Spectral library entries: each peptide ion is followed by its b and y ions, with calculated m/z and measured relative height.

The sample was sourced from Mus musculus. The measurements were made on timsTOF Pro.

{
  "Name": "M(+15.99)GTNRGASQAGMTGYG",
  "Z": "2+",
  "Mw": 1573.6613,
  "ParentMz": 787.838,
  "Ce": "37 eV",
  "mz": [296.124,306.112,397.172,576.256,585.234,633.277,656.271,704.314,784.329,791.346,871.361,919.405,990.442,999.420,1047.464],
  "I": [55,58,55,66,91,9,42,62,100,80,46,68,48,10,24],
  "label": ["y3","b3","y4","b5","y6","b6","y7","b7","y8","b8","y9","b9","b10","y11","b11"]
}

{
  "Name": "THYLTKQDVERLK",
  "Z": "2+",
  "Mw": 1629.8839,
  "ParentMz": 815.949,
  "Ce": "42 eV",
  "mz": [402.177,416.298,515.261,616.309,644.409,759.436,872.462,887.495,987.489,1015.589],
  "I": [84,100,67,76,76,48,13,30,48,72],
  "label": ["b3","y3","b4","b5","y5","y6","b7","y7","b8","y8"]
}

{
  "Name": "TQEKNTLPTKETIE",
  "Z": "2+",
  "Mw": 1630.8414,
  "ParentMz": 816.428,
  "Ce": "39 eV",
  "mz": [362.192,487.251,491.235,601.294,619.330,702.342,720.377,815.426,817.430,912.479,930.514,1013.526,1031.562],
  "I": [20,9,10,23,43,32,16,38,100,30,9,10,24],
  "label": ["y3","b4","y4","b5","y5","b6","y6","b7","y7","b8","y8","b9","y9"]
}

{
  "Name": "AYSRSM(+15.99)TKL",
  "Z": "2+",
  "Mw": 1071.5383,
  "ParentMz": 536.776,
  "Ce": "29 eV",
  "mz": [322.140,361.245,478.241,508.280,565.273,595.312,712.308,751.413,813.356,838.445,941.451,1001.508],
  "I": [21,19,40,27,43,21,49,19,100,56,39,4],
  "label": ["b3","y3","b4","y4","b5","y5","b6","y6","b7","y7","b8","y8"]
}

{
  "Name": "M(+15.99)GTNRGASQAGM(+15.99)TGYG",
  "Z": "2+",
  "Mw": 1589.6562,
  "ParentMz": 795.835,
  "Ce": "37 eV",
  "mz": [296.124,306.112,397.172,420.155,544.207,576.256,601.229,633.277,672.266,704.314,791.346,800.324,887.356,919.405,958.393,990.442,1015.415,1047.464],
  "I": [27,19,100,28,43,26,52,20,54,76,33,28,32,63,29,42,12,31],
  "label": ["y3","b3","y4","b4","y5","b5","y6","b6","y7","b7","b8","y8","y9","b9","y10","b10","y11","b11"]
}

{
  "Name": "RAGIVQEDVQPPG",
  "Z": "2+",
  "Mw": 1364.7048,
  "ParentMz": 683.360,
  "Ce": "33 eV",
  "mz": [398.203,497.319,625.378,754.421,869.448,968.516,1096.575],
  "I": [58,100,34,58,59,65,96],
  "label": ["y4","b5","b6","b7","b8","b9","b10"]
}

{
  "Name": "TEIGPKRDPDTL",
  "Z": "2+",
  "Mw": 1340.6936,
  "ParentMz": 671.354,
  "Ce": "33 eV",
  "mz": [344.182,401.203,445.229,560.256,626.351,716.357,782.452,844.452,897.479,941.505,998.527],
  "I": [62,39,100,60,65,34,11,57,84,37,30],
  "label": ["b3","b4","y4","y5","b6","y6","b7","y7","b8","y8","y9"]
}

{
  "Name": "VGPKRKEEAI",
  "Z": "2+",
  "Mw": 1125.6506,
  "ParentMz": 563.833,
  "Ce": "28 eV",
  "mz": [332.182,589.319,745.420,795.484,873.515,924.526,970.568,1027.589],
  "I": [40,100,94,95,68,32,15,77],
  "label": ["y3","y5","y6","b7","y7","b8","y8","y9"]
}

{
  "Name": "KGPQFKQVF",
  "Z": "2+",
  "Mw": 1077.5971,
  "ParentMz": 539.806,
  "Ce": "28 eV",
  "mz": [393.213,411.235,558.303,668.377,686.398,796.435,814.457,893.488,913.525,950.509],
  "I": [100,52,56,46,50,24,56,43,60,23],
  "label": ["y3","b4","b5","y5","b6","y6","b7","y7","b8","y8"]
}

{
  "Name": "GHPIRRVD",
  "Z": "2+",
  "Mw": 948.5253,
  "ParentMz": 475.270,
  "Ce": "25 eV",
  "mz": [389.214,405.224,545.315,658.399,717.427,755.452],
  "I": [100,26,69,76,34,77],
  "label": ["y3","b4","y4","y5","b6","y6"]
}

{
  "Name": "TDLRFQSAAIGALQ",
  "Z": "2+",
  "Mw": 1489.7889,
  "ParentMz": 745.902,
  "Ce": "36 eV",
  "mz": [501.303,633.336,643.377,730.409,761.394,848.426,919.463,990.500,1005.536,1103.584],
  "I": [88,49,39,30,100,39,61,91,43,68],
  "label": ["y5","b5","y7","y8","b6","b7","b8","b9","y10","b10"]
}

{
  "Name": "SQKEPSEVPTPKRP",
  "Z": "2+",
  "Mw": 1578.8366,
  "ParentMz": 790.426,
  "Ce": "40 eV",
  "mz": [344.193,473.235,497.319,570.288,657.320,695.420,786.363,794.488,885.431,923.531,1010.563],
  "I": [14,100,23,20,29,34,20,13,13,4,13],
  "label": ["b3","b4","y4","b5","b6","y6","b7","y7","b8","y8","y9"]
}